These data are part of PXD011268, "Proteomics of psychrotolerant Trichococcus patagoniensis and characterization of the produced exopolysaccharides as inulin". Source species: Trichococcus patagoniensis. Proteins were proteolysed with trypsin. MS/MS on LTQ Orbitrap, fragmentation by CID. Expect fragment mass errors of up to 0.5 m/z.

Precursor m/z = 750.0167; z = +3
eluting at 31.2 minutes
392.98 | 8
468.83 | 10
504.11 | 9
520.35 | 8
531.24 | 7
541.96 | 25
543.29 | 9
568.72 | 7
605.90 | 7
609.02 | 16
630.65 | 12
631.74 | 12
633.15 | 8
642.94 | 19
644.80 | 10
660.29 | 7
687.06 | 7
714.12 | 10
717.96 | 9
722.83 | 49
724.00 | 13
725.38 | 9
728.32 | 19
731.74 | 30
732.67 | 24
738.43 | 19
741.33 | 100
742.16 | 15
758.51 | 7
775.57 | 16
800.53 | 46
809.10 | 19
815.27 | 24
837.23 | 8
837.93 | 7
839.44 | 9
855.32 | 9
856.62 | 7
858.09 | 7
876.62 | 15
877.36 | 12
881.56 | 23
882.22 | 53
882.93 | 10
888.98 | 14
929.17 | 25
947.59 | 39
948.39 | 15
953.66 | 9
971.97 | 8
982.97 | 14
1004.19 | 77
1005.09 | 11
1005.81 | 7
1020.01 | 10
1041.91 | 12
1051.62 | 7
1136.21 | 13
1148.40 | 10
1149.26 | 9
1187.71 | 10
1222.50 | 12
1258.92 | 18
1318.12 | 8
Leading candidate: QIIMYTDVSDVKM[Oxidation]EEGSMR
Estimated confidence: 60%
Alternative assignments: QIIMYTDVSDVKMEEGSM[Oxidation]R - 35%
The fragments leave the site open.
Peaks accounted for (first sequence): y3 (392.98) | y7 (855.32) | y9²⁺ (541.96) | y11²⁺ (642.94) | y14²⁺ (800.53) | y15²⁺ (882.22) | y16²⁺ (947.59) | y17²⁺ (1004.19) | b17²⁺ (971.97) | y7-H2O (837.23)